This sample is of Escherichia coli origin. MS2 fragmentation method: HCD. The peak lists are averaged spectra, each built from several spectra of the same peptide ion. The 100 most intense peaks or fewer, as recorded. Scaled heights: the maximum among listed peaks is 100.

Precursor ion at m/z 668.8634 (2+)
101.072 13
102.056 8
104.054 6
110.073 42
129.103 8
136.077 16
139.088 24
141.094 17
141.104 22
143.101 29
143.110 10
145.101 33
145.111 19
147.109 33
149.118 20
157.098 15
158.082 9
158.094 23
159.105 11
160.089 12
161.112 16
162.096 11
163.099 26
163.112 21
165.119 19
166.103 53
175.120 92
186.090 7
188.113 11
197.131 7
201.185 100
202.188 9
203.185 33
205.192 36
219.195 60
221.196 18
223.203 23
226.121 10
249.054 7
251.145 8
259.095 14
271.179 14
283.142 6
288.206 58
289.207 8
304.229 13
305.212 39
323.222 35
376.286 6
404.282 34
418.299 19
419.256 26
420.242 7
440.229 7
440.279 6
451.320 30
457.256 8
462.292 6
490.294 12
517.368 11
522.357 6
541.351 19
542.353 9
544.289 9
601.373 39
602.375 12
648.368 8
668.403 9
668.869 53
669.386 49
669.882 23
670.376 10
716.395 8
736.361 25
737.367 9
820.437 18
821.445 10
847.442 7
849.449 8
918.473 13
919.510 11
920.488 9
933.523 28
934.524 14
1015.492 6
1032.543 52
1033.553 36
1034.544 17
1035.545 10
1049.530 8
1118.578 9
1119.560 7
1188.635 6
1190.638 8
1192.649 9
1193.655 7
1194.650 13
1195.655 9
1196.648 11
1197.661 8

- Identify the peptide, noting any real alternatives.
  [+304.2054]-NAMDIAEIR 99%

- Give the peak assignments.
  y_1 at 175.120, y_2 at 288.206, prec^2 at 668.869, tag ion at 305.212, y_5 at 601.373, b_1 at 419.256, b_4 at 736.361, y_1-NH3 at 158.094, y_2-NH3 at 271.179, y_8 at 918.473, b_2 at 490.294, y_5 isotope at 602.375, a_5 at 821.445, b_4 isotope at 737.367, b_6 at 920.488, b_5 at 849.449, y_2 isotope at 289.207, y_6 at 716.395, imm(E) at 102.056, b_7 at 1049.530, y_7 at 847.442, a_2 at 462.292, imm(M) at 104.054

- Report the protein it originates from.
  33 kDa chaperonin (hslO, P0A6Y5), residues 273 to 281.